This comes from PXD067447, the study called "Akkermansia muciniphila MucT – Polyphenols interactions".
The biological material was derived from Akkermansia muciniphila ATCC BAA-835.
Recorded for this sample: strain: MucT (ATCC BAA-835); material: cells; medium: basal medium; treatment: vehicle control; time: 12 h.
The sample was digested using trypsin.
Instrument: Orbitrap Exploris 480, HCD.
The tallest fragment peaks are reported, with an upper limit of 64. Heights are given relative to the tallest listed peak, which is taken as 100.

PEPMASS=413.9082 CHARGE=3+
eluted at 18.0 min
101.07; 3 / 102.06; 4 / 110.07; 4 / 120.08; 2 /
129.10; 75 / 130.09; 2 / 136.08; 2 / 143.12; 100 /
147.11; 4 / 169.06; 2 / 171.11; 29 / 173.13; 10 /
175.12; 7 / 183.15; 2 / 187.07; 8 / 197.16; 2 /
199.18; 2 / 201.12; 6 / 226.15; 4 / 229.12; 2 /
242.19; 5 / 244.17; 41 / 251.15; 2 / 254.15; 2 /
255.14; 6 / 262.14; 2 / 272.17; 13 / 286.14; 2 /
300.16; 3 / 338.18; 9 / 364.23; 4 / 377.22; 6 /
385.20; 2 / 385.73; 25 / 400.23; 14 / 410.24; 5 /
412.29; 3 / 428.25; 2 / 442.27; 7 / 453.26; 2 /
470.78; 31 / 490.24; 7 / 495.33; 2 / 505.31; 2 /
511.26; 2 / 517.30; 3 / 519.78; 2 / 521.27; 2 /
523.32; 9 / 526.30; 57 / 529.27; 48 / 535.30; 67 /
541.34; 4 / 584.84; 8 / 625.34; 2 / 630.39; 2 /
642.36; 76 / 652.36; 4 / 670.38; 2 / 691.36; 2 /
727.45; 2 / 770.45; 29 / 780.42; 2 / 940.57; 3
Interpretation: AVEGLKIEQPR
Certainty: firm
Monoisotopic mass: 1238.6983 Da | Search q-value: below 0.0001 | Species: Akkermansia muciniphila | Measured neutral mass: 1238.703 Da | Stretches of unproven order: none
Labelled peaks: 175.12 [y1 +R]; 272.17 [y2 +P]; 400.23 [y3 +Q]; 529.27 [y4 +E]; 642.36 [y5 +I]; 770.45 [y6 +K]; 385.73 [y6++]; 442.27 [y7++ +L]; 470.78 [y8++ +G]; 535.30 [y9++ +E]; 584.84 [y10++ +V]; 171.11 [b2 +AV]; 300.16 [b3 +E]; 255.14 [y2-NH3]; 511.26 [y4-H2O]; 625.34 [y5-NH3]; 377.22 [y6-NH3++]; 526.30 [y9-H2O++]; 143.12 [a2]; 169.06 [int(EG-H2O)]; 187.07 [int(EG)]; 201.12 [int(VE-CO)]; 229.12 [int(VE)]; 242.19 [int(LK)]; 286.14 [int(VEG)]; 412.29 [int(GLKI)]; 428.25 [int(EGLK)]; 101.07 [imm(Q)]; 102.06 [imm(E)]